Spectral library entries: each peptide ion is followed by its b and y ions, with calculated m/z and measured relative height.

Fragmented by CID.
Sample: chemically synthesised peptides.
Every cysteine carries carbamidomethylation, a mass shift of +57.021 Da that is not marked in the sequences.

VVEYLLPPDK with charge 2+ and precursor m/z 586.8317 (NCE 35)
199.144	3	b(2)
262.140	1	y(2)
285.168	1	y(5)²⁺
328.187	5	b(3)
359.193	1	y(3)
423.242	1	y(7)²⁺
456.245	100	y(4)
487.763	2	y(8)²⁺
491.250	3	b(4)
537.297	1	y(9)²⁺
569.329	14	y(5)
604.334	9	b(5)
682.413	5	y(6)
717.418	87	b(6)
814.471	1	b(7)
845.477	8	y(7)
911.524	1	b(8)
974.519	13	y(8)
1026.551	2	b(9)
1073.588	1	y(9)

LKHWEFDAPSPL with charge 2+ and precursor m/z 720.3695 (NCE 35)
229.155	61	y(2)
242.186	8	b(2)
316.187	12	y(3)
379.245	4	b(3)
413.239	48	y(4)
421.221	1	b(6)²⁺
484.277	42	y(5)
514.253	2	b(8)²⁺
562.780	7	b(9)²⁺
565.325	16	b(4)
599.304	10	y(6)
606.296	28	b(10)²⁺
654.822	27	b(11)²⁺
663.828	12	y(11)²⁺
694.367	39	b(5)
746.372	22	y(7)
841.436	28	b(6)
875.415	13	y(8)
956.462	77	b(7)
1027.500	95	b(8)
1061.494	16	y(9)
1124.552	10	b(9)
1198.553	36	y(10)
1211.584	100	b(10)
1308.637	1	b(11)
1326.648	1	y(11)

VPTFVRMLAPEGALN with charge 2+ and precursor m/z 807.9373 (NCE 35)
246.145	1	y(2)
298.176	1	b(3)
317.182	1	y(3)
374.203	2	y(4)
445.245	2	b(4)
503.246	1	y(5)
508.292	1	b(9)²⁺
536.284	1	y(10)²⁺
544.313	2	b(5)
600.299	66	y(6)
621.339	2	b(11)²⁺
649.850	8	b(12)²⁺
659.353	1	y(12)²⁺
671.336	43	y(7)
685.368	31	b(13)²⁺
700.414	4	b(6)
741.911	44	b(14)²⁺
758.403	3	y(14)²⁺
784.420	3	y(8)
831.455	3	b(7)
915.460	1	y(9)
944.539	43	b(8)
1015.576	100	b(9)
1071.562	4	y(10)
1112.629	2	b(10)
1170.630	2	y(11)
1241.671	4	b(11)
1298.693	2	b(12)
1317.698	1	y(12)
1369.730	7	b(13)
1418.746	1	y(13)
1482.814	1	b(14)

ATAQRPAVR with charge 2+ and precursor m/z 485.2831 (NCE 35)
173.092	7	b(2)
175.119	39	y(1)
221.642	1	y(4)²⁺
244.129	1	b(3)
264.648	1	b(5)²⁺
274.187	2	y(2)
299.693	4	y(5)²⁺
313.174	1	b(6)²⁺
345.224	2	y(3)
348.693	2	b(7)²⁺
363.722	5	y(6)²⁺
372.188	3	b(4)
398.227	4	b(8)²⁺
399.241	10	y(7)²⁺
442.277	100	y(4)
449.764	9	y(8)²⁺
528.289	37	b(5)
598.378	3	y(5)
625.342	2	b(6)
696.379	11	b(7)
726.437	1	y(6)
795.447	85	b(8)
797.474	3	y(7)

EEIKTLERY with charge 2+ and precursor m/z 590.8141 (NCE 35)
182.081	1	y(1)
250.639	1	b(4)²⁺
259.092	12	b(2)
301.163	1	b(5)²⁺
338.182	12	y(2)
341.182	1	y(5)²⁺
357.705	1	b(6)²⁺
372.177	4	b(3)
405.229	14	y(6)²⁺
422.227	1	b(7)²⁺
461.771	59	y(7)²⁺
467.225	13	y(3)
500.271	39	b(4)
500.277	39	b(8)²⁺
526.293	6	y(8)²⁺
580.309	18	y(4)
601.319	2	b(5)
681.357	100	y(5)
714.403	1	b(6)
809.452	32	y(6)
843.446	2	b(7)
922.536	10	y(7)
999.547	1	b(8)
1051.578	1	y(8)

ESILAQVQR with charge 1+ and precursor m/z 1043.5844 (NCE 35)
303.178	1	y(2)
330.166	2	b(3)
402.246	4	y(3)
443.250	2	b(4)
514.287	3	b(5)
530.305	4	y(4)
601.342	8	y(5)
642.346	4	b(6)
714.426	6	y(6)
741.414	6	b(7)
827.510	6	y(7)
869.473	1	b(8)
914.542	100	y(8)

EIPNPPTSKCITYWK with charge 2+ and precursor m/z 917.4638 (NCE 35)
333.192	1	y(2)
340.187	1	b(3)
454.230	1	b(4)
496.255	1	y(3)
543.276	1	y(8)²⁺
551.282	1	b(5)
593.800	1	y(9)²⁺
597.303	1	y(4)
619.316	1	b(11)²⁺
642.326	1	y(10)²⁺
648.335	1	b(6)
690.853	44	y(11)²⁺
710.387	1	y(5)
747.874	1	y(12)²⁺
749.383	1	b(7)
751.371	1	b(13)²⁺
796.401	100	y(13)²⁺
836.415	1	b(8)
844.411	1	b(14)²⁺
852.943	3	y(14)²⁺
870.418	1	y(6)
964.510	1	b(9)
998.513	1	y(7)
1085.545	1	y(8)
1124.541	1	b(10)
1186.593	1	y(9)
1237.625	1	b(11)
1283.645	3	y(10)
1338.672	1	b(12)
1380.698	11	y(11)
1494.741	1	y(12)
1501.736	1	b(13)
1591.794	1	y(13)
1687.815	1	b(14)
1704.878	1	y(14)

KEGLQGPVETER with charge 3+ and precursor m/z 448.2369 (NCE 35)
158.087	1	b(3)²⁺
175.119	7	y(1)
203.108	2	y(3)²⁺
258.145	8	b(2)
267.630	7	y(4)²⁺
278.658	20	b(5)²⁺
304.162	7	y(2)
307.169	13	b(6)²⁺
315.166	2	b(3)
317.164	1	y(5)²⁺
355.695	15	b(7)²⁺
365.690	100	y(6)²⁺
394.201	70	y(7)²⁺
405.209	83	y(3)
405.229	83	b(8)²⁺
428.250	26	b(4)
458.230	7	y(8)²⁺
469.751	17	b(9)²⁺
514.772	1	y(9)²⁺
520.275	5	b(10)²⁺
534.252	92	y(4)
543.283	9	y(10)²⁺
556.309	41	b(5)
584.796	2	b(11)²⁺
607.804	2	y(11)²⁺
613.330	48	b(6)
633.320	21	y(5)
710.383	1	b(7)
730.373	14	y(6)
787.394	20	y(7)
809.452	10	b(8)
915.453	1	y(8)
938.494	1	b(9)
1039.542	1	b(10)

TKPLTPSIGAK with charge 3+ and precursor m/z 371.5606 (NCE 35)
138.089	1	y(3)²⁺
147.113	1	y(1)
164.105	1	b(3)²⁺
194.631	1	y(4)²⁺
218.150	1	y(2)
220.647	1	b(4)²⁺
230.150	3	b(2)
238.147	1	y(5)²⁺
271.171	75	b(5)²⁺
275.171	4	y(3)
286.674	100	y(6)²⁺
319.697	3	b(6)²⁺
327.203	1	b(3)
337.198	4	y(7)²⁺
363.213	4	b(7)²⁺
388.255	2	y(4)
419.755	5	b(8)²⁺
440.287	5	b(4)
442.266	5	y(9)²⁺
448.266	1	b(9)²⁺
475.287	5	y(5)
483.785	1	b(10)²⁺
506.314	2	y(10)²⁺
541.334	34	b(5)
572.340	56	y(6)
638.387	1	b(6)
673.388	1	y(7)
725.419	1	b(7)

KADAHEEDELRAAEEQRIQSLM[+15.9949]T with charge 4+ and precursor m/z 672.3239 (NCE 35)
200.139	1	b(2)
261.121	1	b(7)³⁺
262.135	1	b(5)²⁺
267.101	5	y(2)
299.463	1	b(8)³⁺
315.166	1	b(3)
326.656	1	b(6)²⁺
342.477	1	b(9)³⁺
380.172	1	b(10)³⁺
380.185	1	y(3)
386.203	1	b(4)
391.177	1	b(7)²⁺
432.206	1	b(11)³⁺
432.734	1	y(7)²⁺
448.691	1	b(8)²⁺
455.885	1	b(12)³⁺
467.217	3	y(4)
496.763	1	y(8)²⁺
513.212	1	b(9)²⁺
523.262	1	b(5)
554.626	1	y(14)³⁺
561.285	1	y(9)²⁺
569.754	1	b(10)²⁺
595.276	1	y(5)
597.640	1	y(15)³⁺
608.278	1	b(16)³⁺
625.806	1	y(10)²⁺
635.983	5	y(16)³⁺
647.805	9	b(11)²⁺
652.305	100	b(6)
660.312	2	b(17)³⁺
683.323	1	b(12)²⁺
708.360	1	y(6)
718.842	1	b(13)²⁺
722.011	1	y(18)³⁺
740.693	1	b(19)³⁺
767.697	1	y(19)³⁺
769.703	18	b(20)³⁺
774.894	1	y(13)²⁺
781.348	1	b(7)
783.363	3	b(14)²⁺
791.376	2	y(20)³⁺
831.436	1	y(14)²⁺
847.884	18	b(15)²⁺
853.398	2	y(22)³⁺
864.461	1	y(7)
896.374	2	b(8)
911.914	1	b(16)²⁺
953.470	1	y(16)²⁺
989.964	1	b(17)²⁺
992.519	1	y(8)
1017.992	1	y(17)²⁺
1025.417	2	b(9)
1046.506	1	b(18)²⁺
1082.513	1	y(18)²⁺
1110.536	1	b(19)²⁺
1121.562	1	y(9)
1138.501	1	b(10)
1151.042	1	y(19)²⁺
1154.052	1	b(20)²⁺
1210.594	1	b(21)²⁺
1250.604	1	y(10)
1294.602	1	b(11)

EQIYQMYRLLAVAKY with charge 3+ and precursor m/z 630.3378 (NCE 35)
182.081	3	y(1)
191.110	1	y(3)²⁺
258.108	3	b(2)
276.163	1	y(5)²⁺
310.176	4	y(2)
332.705	1	y(6)²⁺
371.193	2	b(3)
381.213	7	y(3)
389.247	1	y(7)²⁺
467.298	14	y(8)²⁺
480.282	23	y(4)
534.256	1	b(4)
551.319	64	y(5)
556.763	1	b(8)²⁺
613.305	2	b(9)²⁺
614.350	23	y(10)²⁺
662.314	9	b(5)
664.403	10	y(6)
669.847	8	b(10)²⁺
678.379	28	y(11)²⁺
705.366	5	b(11)²⁺
754.900	6	b(12)²⁺
759.911	100	y(12)²⁺
777.487	7	y(7)
790.419	6	b(13)²⁺
793.355	1	b(6)
816.453	53	y(13)²⁺
854.466	11	b(14)²⁺
880.482	1	y(14)²⁺
933.588	2	y(8)
956.418	1	b(7)
1096.651	3	y(9)
1112.519	1	b(8)
1225.603	1	b(9)
1227.692	1	y(10)
1338.688	1	b(10)
1409.725	1	b(11)
1508.793	1	b(12)
1579.830	1	b(13)

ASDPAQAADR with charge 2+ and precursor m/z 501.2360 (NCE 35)
159.076	3	b(2)
175.119	8	y(1)
274.103	15	b(3)
290.146	11	y(2)
316.162	2	y(6)²⁺
361.183	17	y(3)
364.688	100	y(7)²⁺
371.156	4	b(4)
422.201	93	y(8)²⁺
432.220	35	y(4)
442.193	12	b(5)
465.717	14	y(9)²⁺
560.279	18	y(5)
570.252	20	b(6)
631.316	10	y(6)
641.289	10	b(7)
712.326	8	b(8)
728.369	92	y(7)
827.353	5	b(9)
843.396	26	y(8)
930.428	1	y(9)

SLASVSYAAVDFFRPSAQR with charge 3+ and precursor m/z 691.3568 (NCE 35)
201.123	3	b(2)
231.127	1	y(4)²⁺
272.160	3	b(3)
279.653	1	y(5)²⁺
303.178	1	y(2)
357.704	1	y(6)²⁺
359.193	2	b(4)
374.215	1	y(3)
431.238	1	y(7)²⁺
458.261	4	b(5)
461.247	1	y(4)
504.772	4	y(8)²⁺
545.293	3	b(6)
558.299	4	y(5)
562.286	8	y(9)²⁺
611.820	6	y(10)²⁺
647.339	15	y(11)²⁺
682.857	28	y(12)²⁺
708.356	1	b(7)
714.401	1	y(6)
757.886	3	b(14)²⁺
764.389	22	y(13)²⁺
779.393	1	b(8)
807.905	90	y(14)²⁺
849.928	1	b(16)²⁺
850.430	1	b(9)
857.439	22	y(15)²⁺
861.469	1	y(7)
885.446	1	b(17)²⁺
900.955	39	y(16)²⁺
936.474	100	y(17)²⁺
949.476	1	b(18)²⁺
949.499	1	b(10)
993.016	1	y(18)²⁺
1008.537	1	y(8)
1064.526	1	b(11)
1123.564	1	y(9)
1211.594	1	b(12)
1222.633	1	y(10)
1293.670	1	y(11)
1358.663	1	b(13)

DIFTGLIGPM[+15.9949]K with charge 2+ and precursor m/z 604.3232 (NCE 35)
229.118	8	b(2)
294.148	1	y(2)
366.210	1	y(7)²⁺
376.187	8	b(3)
391.201	27	y(3)
416.733	1	y(8)²⁺
448.222	100	y(4)
477.234	13	b(4)
490.268	43	y(9)²⁺
534.256	3	b(5)
546.810	2	y(10)²⁺
561.307	24	y(5)
647.340	25	b(6)
674.391	6	y(6)
731.412	23	y(7)
760.424	78	b(7)
817.445	29	b(8)
832.460	19	y(8)
914.498	1	b(9)
979.528	25	y(9)
1061.534	6	b(10)